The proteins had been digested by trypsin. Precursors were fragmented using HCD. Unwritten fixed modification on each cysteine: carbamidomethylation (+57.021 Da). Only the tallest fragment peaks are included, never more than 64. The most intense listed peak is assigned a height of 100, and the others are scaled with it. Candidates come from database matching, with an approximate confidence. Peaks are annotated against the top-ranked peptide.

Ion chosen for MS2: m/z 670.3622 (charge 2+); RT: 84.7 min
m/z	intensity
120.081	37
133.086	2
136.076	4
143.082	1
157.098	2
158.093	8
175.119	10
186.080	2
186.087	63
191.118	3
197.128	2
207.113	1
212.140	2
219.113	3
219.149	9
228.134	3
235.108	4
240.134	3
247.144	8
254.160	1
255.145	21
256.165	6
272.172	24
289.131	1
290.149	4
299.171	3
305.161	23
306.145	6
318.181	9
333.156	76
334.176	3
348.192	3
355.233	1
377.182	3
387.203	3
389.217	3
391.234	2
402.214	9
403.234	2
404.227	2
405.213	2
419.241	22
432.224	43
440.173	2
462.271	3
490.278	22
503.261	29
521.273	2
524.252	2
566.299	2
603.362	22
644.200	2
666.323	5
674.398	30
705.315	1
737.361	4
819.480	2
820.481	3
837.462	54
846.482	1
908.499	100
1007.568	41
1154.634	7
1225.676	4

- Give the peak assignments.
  {"imm(F)": 120.081, "imm(Y)": 136.076, "a2": 158.093, "y1": 175.119, "b2": 186.087, "internal AF-CO": 191.118, "internal AY-CO": 207.113, "internal AF": 219.113, "internal FV-CO": 219.149, "internal AY": 235.108, "internal FV": 247.144, "y2-H2O": 254.160, "y2-NH3": 255.145, "internal ALA": 256.165, "y2": 272.172, "a3": 305.161, "internal AYA": 306.145, "internal AFV": 318.181, "b3": 333.156, "internal VAY": 334.176, "internal YAL": 348.192, "internal AFVA": 389.217, "y3-NH3": 402.214, "internal ALAF": 403.234, "a4": 404.227, "internal VAYA": 405.213, "y3": 419.241, "b4": 432.224, "y4": 490.278, "b5": 503.261, "y5": 603.362, "b6": 666.323, "y6": 674.398, "b7": 737.361, "y7": 837.462, "y8": 908.499, "y9": 1007.568, "y10": 1154.634, "y11": 1225.676}

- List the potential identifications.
  1. [+43.0058]-AAFVAYALAFPR [99%]

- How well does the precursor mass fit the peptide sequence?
  m/z calculated: 670.3615. Resulting error: +1.0 ppm.

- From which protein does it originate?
  Nicotinate phosphoribosyltransferase (NAPRT, Q6XQN6), residues 270 to 281.